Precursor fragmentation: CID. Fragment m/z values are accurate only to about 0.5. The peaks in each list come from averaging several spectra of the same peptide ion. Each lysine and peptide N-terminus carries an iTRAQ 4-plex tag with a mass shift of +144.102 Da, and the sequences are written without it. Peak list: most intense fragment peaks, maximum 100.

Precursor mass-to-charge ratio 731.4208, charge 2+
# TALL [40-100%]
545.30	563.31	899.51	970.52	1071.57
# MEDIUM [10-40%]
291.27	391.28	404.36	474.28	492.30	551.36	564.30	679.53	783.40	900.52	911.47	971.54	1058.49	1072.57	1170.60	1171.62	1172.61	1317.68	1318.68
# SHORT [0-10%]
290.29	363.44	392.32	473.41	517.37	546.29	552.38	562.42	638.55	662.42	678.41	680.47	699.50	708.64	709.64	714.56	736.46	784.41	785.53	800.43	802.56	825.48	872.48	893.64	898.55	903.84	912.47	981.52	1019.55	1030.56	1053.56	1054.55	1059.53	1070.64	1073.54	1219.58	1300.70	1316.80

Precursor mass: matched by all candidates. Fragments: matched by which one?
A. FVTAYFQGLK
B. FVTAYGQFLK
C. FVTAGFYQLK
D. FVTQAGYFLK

It's B: FVTAYGQFLK. b and y ions matched in the spectrum: 12 for A, 16 for B, 11 for C and 12 for D.

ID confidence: secure, 99%
Fragment ions: {"y1": 291.27, "b2": 391.28, "b2 isotope": 392.32, "y2": 404.36, "b3-H2O": 474.28, "b3": 492.30, "b4-H2O": 545.30, "y3": 551.36, "y3 isotope": 552.38, "b4": 563.31, "b4 isotope": 564.30, "y4-NH3": 662.42, "y4": 679.53, "y4 isotope": 680.47, "y5": 736.46, "b6": 783.40, "b6 isotope": 784.41, "y6": 899.51, "y6 isotope": 900.52, "b7": 911.47, "b7 isotope": 912.47, "y7": 970.52, "y7 isotope": 971.54, "a8": 1030.56, "y8-H2O": 1053.56, "b8": 1058.49, "b8 isotope": 1059.53, "y8": 1071.57, "y8 isotope": 1072.57, "y9": 1170.60, "b9": 1171.62, "b9 isotope": 1172.61}